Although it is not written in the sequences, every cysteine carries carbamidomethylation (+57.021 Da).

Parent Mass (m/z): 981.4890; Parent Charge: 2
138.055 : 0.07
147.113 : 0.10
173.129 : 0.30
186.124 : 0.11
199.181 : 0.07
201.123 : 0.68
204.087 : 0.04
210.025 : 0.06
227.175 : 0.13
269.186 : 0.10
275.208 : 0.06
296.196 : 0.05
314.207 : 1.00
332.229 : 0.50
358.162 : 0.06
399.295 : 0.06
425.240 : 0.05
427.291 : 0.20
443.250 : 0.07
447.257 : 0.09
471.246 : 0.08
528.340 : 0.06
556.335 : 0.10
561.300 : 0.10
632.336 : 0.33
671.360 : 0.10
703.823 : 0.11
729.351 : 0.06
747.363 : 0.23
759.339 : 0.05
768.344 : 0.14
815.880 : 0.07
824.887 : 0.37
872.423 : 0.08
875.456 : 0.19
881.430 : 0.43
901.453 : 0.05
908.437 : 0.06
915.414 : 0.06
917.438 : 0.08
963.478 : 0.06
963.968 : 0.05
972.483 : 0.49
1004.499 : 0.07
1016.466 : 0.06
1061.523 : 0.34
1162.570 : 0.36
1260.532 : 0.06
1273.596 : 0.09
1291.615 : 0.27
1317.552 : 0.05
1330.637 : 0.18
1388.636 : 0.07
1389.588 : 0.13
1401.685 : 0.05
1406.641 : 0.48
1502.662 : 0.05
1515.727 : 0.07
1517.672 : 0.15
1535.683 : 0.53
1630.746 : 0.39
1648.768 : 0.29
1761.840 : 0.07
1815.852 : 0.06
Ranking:
#1 SLLLEDETGEKDANDGKK - 0.99
Modifications: none; Calculated monoisotopic mass: 1960.9589 Da; Precursor error: +2.3 ppm; Backbone bonds with an ion: 16 of 17; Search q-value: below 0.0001; Residues whose order the peaks leave open: S1-L2
Fragment annotation:
| m/z | ion |
|---|---|
| 147.113 | y1 |
| 275.208 | y2 |
| 332.229 | y3 |
| 447.257 | y4 |
| 561.300 | y5 |
| 632.336 | y6 |
| 747.363 | y7 |
| 875.456 | y8 |
| 1004.499 | y9 |
| 1061.523 | y10 |
| 1162.570 | y11 |
| 1291.615 | y12 |
| 1406.641 | y13 |
| 703.823 | y13(2+) |
| 1535.683 | y14 |
| 768.344 | y14(2+) |
| 1648.768 | y15 |
| 824.887 | y15(2+) |
| 1761.840 | y16 |
| 881.430 | y16(2+) |
| 201.123 | b2 |
| 314.207 | b3 |
| 427.291 | b4 |
| 556.335 | b5 |
| 671.360 | b6 |
| 901.453 | b8 |
| 1330.637 | b12 |
| 1401.685 | b13 |
| 1515.727 | b14 |
| 1630.746 | b15 |
| 815.880 | b15(2+) |
| 1815.852 | b17 |
| 908.437 | b17(2+) |
| 729.351 | y7-18 |
| 1273.596 | y12-18 |
| 1388.636 | y13-18 |
| 1517.672 | y14-18 |
| 759.339 | y14-18(2+) |
| 872.423 | y16-18(2+) |
| 296.196 | b3-18 |
| 173.129 | a2 |
| 399.295 | a4 |
| 528.340 | a5 |
| 972.483 | prec-18(2+) |
| 186.124 | int(GK) |
| 199.181 | int(LL-28) |
| 227.175 | int(LL) |
| 358.162 | int(LED) |
| 471.246 | int(LLED) |

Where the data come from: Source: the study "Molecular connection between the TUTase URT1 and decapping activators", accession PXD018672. The material is from Arabidopsis thaliana. Cleaved with trypsin.